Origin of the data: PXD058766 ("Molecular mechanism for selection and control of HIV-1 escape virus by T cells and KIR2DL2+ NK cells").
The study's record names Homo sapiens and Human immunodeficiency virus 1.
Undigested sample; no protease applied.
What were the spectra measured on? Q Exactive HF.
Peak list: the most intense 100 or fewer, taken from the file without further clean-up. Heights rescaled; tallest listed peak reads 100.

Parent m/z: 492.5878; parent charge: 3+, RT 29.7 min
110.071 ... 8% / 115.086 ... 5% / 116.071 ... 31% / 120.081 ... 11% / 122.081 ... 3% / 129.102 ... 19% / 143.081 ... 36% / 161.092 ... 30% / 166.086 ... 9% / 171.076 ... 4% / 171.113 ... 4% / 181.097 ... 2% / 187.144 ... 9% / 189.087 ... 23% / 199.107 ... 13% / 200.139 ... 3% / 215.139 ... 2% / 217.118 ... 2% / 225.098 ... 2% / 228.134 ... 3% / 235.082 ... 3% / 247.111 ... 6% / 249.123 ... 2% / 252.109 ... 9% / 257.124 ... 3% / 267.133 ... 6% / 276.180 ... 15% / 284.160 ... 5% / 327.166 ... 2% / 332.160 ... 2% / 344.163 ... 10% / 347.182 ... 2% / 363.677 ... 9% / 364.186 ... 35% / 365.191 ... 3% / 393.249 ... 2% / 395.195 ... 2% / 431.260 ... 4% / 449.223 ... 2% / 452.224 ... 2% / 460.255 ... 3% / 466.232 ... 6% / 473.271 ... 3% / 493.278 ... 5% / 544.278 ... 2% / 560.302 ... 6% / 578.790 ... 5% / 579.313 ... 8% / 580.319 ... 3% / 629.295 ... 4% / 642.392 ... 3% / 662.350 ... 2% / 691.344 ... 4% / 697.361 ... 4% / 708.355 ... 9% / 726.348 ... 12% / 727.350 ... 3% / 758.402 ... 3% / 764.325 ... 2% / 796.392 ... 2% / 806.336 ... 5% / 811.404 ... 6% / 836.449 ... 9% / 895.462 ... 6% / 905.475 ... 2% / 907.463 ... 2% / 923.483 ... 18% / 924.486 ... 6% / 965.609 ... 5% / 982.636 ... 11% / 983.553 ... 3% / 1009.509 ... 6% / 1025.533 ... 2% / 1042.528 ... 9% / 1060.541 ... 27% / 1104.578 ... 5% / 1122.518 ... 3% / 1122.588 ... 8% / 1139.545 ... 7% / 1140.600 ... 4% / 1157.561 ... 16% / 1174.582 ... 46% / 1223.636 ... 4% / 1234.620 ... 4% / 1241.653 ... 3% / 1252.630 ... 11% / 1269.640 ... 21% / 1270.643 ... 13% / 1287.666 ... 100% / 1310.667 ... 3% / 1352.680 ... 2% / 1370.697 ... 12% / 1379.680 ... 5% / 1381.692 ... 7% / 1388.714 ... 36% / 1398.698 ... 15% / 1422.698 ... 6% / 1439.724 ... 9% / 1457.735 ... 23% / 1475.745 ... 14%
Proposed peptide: STINHSKESKPTF - very strong, 99%
Modified residues: none
Molecular formula: C64H102N18O22
Calculated mass: 1474.7416 Da
Backbone bonds with an ion: 11 of 12
Protein's organism: Homo sapiens
Observed mass: 1474.742 Da
Order taken from the database: S9-K10
Peak annotations: 166.086 is y1; 267.133 is y2; 364.186 is y3; 579.313 is y5; 708.355 is y6; 836.449 is y7; 923.483 is y8; 1060.541 is y9; 1174.582 is y10; 1287.666 is y11; 1388.714 is y12; 189.087 is b2; 449.223 is b8^2+; 1310.667 is b12; 249.123 is y2-H2O; 905.475 is y8-H2O; 1042.528 is y9-H2O; 1157.561 is y10-NH3; 578.790 is y10-H2O^2+; 1370.697 is y12-H2O; 171.076 is b2-H2O; 284.160 is b3-H2O; 161.092 is a2; 1475.745 is p; 171.113 is internal-PT-CO; 181.097 is internal-PT-H2O; 187.144 is internal-TI-CO; 199.107 is internal-PT; 200.139 is internal-IN-CO; 215.139 is internal-TI; 225.098 is internal-HS; 228.134 is internal-IN; 252.109 is internal-NH; 365.191 is internal-INH; 452.224 is internal-INHS; 473.271 is internal-KESK; 110.071 is imm. H; 120.081 is imm. F; 580.319 is y5 iso1; 924.486 is y8 iso1